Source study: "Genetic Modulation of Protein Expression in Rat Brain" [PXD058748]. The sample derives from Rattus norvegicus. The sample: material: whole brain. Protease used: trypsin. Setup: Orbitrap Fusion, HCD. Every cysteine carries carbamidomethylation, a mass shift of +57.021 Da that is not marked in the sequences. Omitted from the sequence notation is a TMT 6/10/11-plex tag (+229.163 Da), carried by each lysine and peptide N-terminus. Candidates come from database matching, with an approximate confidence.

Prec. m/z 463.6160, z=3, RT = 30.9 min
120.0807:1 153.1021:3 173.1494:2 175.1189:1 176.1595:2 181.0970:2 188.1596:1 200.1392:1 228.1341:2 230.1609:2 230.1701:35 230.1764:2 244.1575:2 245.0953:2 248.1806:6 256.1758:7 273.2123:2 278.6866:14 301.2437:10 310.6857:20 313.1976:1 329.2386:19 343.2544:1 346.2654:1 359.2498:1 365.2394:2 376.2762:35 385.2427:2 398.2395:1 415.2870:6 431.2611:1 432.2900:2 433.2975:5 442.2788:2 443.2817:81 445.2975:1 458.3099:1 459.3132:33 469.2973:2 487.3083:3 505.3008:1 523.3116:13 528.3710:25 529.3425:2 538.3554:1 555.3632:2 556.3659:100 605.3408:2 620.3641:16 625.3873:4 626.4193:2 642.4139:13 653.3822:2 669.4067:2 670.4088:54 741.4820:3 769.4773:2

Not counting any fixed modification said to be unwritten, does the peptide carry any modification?
Yes, it carries oxidation on M7.

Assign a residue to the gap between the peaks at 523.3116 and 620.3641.
They sit 97.0525 apart, and that matches proline (P) (residue mass 97.0528).

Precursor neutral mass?
Subtract 1.00728 from the m/z and multiply the result by 3: 1387.826 Da.

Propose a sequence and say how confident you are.
  VNINVPM(ox)K (very strong)

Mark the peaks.
200.1392 is int. NI-28 | 228.1341 is int. NI | 230.1701 is intact tag | 245.0953 is int. PM(ox) | 278.6866 is y3-64^2 | 301.2437 is a1 | 310.6857 is y3^2 | 329.2386 is b1 | 359.2498 is y1-17 | 376.2762 is y1 | 415.2870 is a2 | 443.2817 is b2 | 459.3132 is y2-64 | 505.3008 is y2-18 | 523.3116 is y2 | 528.3710 is a3 | 538.3554 is b3-18 | 556.3659 is b3 | 620.3641 is y3 | 642.4139 is a4 | 653.3822 is b4-17 | 670.4088 is b4 | 741.4820 is a5 | 769.4773 is b5

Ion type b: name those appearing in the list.
b1, b2, b3, b4 and b5.

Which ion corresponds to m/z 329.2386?
Identity of m/z 329.2386: b1 - the first residue (V), charge 1+.

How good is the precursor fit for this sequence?
The calculated m/z equals 463.6160; accordingly, the error equals -0.1 ppm.

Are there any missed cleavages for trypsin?
No missed cleavages.